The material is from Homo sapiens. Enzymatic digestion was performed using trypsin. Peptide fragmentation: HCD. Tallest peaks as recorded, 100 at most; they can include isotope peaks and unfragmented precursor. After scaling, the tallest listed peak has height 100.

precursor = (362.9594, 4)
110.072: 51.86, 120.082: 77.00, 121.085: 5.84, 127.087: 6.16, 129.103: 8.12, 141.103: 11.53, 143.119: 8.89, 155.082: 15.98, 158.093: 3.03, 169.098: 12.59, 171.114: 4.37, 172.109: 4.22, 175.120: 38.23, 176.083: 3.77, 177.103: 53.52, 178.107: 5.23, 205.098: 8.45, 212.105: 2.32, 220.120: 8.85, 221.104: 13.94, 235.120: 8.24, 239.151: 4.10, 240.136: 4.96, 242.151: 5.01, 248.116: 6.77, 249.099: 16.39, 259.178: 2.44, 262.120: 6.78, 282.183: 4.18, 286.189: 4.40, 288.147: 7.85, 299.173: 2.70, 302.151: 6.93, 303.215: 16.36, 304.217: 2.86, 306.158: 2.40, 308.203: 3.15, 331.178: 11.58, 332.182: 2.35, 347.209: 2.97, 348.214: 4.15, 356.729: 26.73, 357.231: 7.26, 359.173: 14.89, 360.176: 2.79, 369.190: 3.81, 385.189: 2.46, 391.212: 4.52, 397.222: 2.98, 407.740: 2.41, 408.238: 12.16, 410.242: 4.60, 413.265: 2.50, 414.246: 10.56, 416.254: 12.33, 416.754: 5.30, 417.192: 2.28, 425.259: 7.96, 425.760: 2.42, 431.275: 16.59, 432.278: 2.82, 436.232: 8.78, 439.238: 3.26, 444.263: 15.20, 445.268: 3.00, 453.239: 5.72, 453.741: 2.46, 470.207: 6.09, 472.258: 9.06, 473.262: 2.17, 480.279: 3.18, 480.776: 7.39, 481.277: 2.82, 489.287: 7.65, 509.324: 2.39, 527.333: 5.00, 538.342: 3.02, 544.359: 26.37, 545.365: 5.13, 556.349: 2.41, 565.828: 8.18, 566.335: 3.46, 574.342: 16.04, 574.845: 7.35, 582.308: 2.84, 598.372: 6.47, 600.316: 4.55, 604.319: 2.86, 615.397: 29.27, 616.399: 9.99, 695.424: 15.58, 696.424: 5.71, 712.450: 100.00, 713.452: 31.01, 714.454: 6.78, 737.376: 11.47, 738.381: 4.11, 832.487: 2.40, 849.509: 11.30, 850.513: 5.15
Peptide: PGFGLQHPALQKR (99%)
Formula: C66H105N21O16
Theoretical neutral mass: 1447.8048 Da
Error: +2.5 ppm
Matched intensity: 85%
Backbone bonds with an ion: 11 of 12
Source protein: Zinc finger and BTB domain-containing protein 39 (ZBTB39, O15060)
Residues: 570-582
Precursor neutral mass: 1447.808 Da
Order taken from the database: P1-G2
Fragment ions:
ion	m/z
immonium H	110.072
immonium F	120.082
immonium F+i	121.085
a2	127.087
int PA-CO	141.103
int GL-CO	143.119
b2	155.082
y1-NH3	158.093
int PA	169.098
int GL	171.114
y1	175.120
int GF-CO	177.103
int GF-CO+i	178.107
int GF	205.098
int HP	235.120
int LQ	242.151
int GFG	262.120
int PAL	282.183
y2-NH3	286.189
int GLQ	299.173
b3	302.151
y2	303.215
y2+i	304.217
int HPA	306.158
y5(2+)	308.203
a4	331.178
a4+i	332.182
y6-NH3(2+)	348.214
y6(2+)	356.729
y6(2+)+i	357.231
b4	359.173
b4+i	360.176
b7(2+)	369.190
int PALQ	410.242
y3-H2O	413.265
y3-NH3	414.246
y7(2+)	425.259
y7(2+)+i	425.760
y3	431.275
y3+i	432.278
int GLQH	436.232
a5	444.263
a5+i	445.268
b9(2+)	453.239
b9(2+)+i	453.741
b5	472.258
b5+i	473.262
y8-NH3(2+)	480.776
y8-NH3(2+)+i	481.277
y8(2+)	489.287
y4-NH3	527.333
y4	544.359
y4+i	545.365
y10-NH3(2+)	565.828
y10-NH3(2+)+i	566.335
y10(2+)	574.342
y10(2+)+i	574.845
b6-H2O	582.308
y5-NH3	598.372
b6	600.316
y5	615.397
y5+i	616.399
y6-NH3	695.424
y6-NH3+i	696.424
y6	712.450
y6+i	713.452
y6+2i	714.454
b7	737.376
b7+i	738.381
y7-NH3	832.487
y7	849.509
y7+i	850.513